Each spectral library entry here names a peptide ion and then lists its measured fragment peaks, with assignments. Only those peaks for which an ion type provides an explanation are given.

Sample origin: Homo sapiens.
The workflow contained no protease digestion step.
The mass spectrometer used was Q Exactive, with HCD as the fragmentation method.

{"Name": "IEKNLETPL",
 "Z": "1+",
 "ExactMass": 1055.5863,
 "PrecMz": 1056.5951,
 "mz": [84.081, 86.097, 228.134, 229.155, 240.134, 243.133, 258.146, 330.202, 356.228, 357.176, 371.229, 458.224, 467.261, 468.246, 485.272, 570.363, 580.344, 598.352, 668.359, 709.388, 710.373, 727.398, 800.452, 810.435, 811.425, 814.466, 828.445, 907.481, 1038.585],
 "abundance": [104, 51, 81, 97, 33, 41, 23, 52, 52, 68, 46, 153, 74, 63, 328, 55, 26, 170, 21, 64, 65, 381, 85, 362, 191, 105, 1000, 26, 179],
 "ann": ["Imm-K-17", "Imm-L/I", "internal-NL", "y2", "internal-EK-18", "b2", "internal-EK", "y3", "internal-KNL", "internal-NLE", "b3", "internal-NLET", "b4-18", "b4-17", "b4", "a5", "b5-18", "b5", "y6-18", "b6-18", "b6-17", "b6", "a7", "b7-18", "b7-17", "y7", "b7", "b8-18", "p-18"]}
Est. probability: 99%

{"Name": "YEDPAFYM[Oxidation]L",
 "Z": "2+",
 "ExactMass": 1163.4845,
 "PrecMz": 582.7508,
 "mz": [84.045, 86.097, 102.055, 120.081, 132.102, 136.076, 141.102, 169.097, 213.087, 215.139, 219.113, 261.127, 265.118, 279.138, 283.144, 284.124, 293.113, 311.106, 311.139, 316.165, 378.202, 408.140, 431.193, 442.201, 458.173, 479.230, 505.192, 550.749, 576.230, 626.264, 693.358, 695.299, 723.297, 757.357, 808.386, 886.360, 1033.388],
 "abundance": [69, 1000, 109, 248, 266, 972, 46, 123, 79, 175, 27, 51, 323, 313, 41, 89, 195, 144, 39, 144, 56, 165, 68, 146, 42, 83, 24, 24, 113, 32, 64, 33, 384, 52, 64, 250, 30],
 "ann": ["Imm-E-18", "Imm-L/I", "Imm-E", "Imm-F", "y1", "Imm-Y", "internal-PA-28", "internal-PA", "internal-DP", "y2-64", "internal-AF", "y2-18", "a2", "y2", "internal-FY-28", "internal-DPA", "b2", "internal-YM[Oxidation]", "internal-FY", "internal-PAF", "y3-64", "b3", "internal-DPAF", "y3", "internal-FYM[Oxidation]", "internal-PAFY", "b4", "p-64^2", "b5", "internal-PAFYM[Oxidation]", "y6-64", "a6", "b6", "y6", "y7-64", "b7", "b8"]}
Est. probability: 99%